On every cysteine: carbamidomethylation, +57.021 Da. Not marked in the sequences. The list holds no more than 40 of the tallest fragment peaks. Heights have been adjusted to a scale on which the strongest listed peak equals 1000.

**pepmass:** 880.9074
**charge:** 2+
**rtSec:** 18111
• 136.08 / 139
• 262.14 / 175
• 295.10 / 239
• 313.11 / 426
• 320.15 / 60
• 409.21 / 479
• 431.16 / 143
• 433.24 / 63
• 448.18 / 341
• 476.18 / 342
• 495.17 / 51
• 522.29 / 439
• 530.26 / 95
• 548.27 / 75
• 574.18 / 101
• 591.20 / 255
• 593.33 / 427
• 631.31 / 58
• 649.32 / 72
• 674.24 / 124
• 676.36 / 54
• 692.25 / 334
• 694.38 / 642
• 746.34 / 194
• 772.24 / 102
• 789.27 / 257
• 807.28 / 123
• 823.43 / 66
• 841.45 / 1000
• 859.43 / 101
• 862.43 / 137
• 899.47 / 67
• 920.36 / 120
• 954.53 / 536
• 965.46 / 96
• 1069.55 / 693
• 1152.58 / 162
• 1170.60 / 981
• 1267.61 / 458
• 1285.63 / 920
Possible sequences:
* [-17.0265]-QSNYDTDLFTALFDK, probability 0.99
PTMs: cyclisation to pyroglutamate on the N-terminus
Theoretical neutral mass: 1759.7941 Da
Mass error: +3.5 ppm
Share of listed intensity explained: 89%
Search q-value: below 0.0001
Precursor neutral mass: 1759.800 Da
Order not fixed by the main ion series: Q1-N3, D14-K15
Assigned peaks: 136.08 = immonium Y, 262.14 = y2+, 295.10 = b3-H2O+, 313.11 = b3+, 409.21 = y3+, 433.24 = int. LFTA, 448.18 = a4+, 476.18 = b4+, 495.17 = int. YDTD, 522.29 = y4+, 574.18 = b5-NH3+, 591.20 = b5+, 593.33 = y5+, 674.24 = b6-H2O+, 676.36 = y6-H2O+, 692.25 = b6+, 694.38 = y6+, 789.27 = b7-H2O+, 807.28 = b7+, 823.43 = y7-H2O+, 841.45 = y7+, 920.36 = b8+, 954.53 = y8+, 1069.55 = y9+, 1152.58 = y10-H2O+, 1170.60 = y10+, 1267.61 = y11-H2O+, 1285.63 = y11+

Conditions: Species in the dataset: Homo sapiens and Toxoplasma gondii RH. Sample details: strain: RH AP2XII-1 mAID / AP2XI-2 mAID; material: infected human foreskin fibroblast cells; genotype: AP2XII-1 and AP2XI-2 conditional double knockdown (auxin-inducible degron); treatment: indole-3-acetic acid (AP2 depletion); time: 48 h; medium: DMEM with 10% fetal bovine serum. Digestion enzyme: trypsin. Instrument | Q Exactive HF.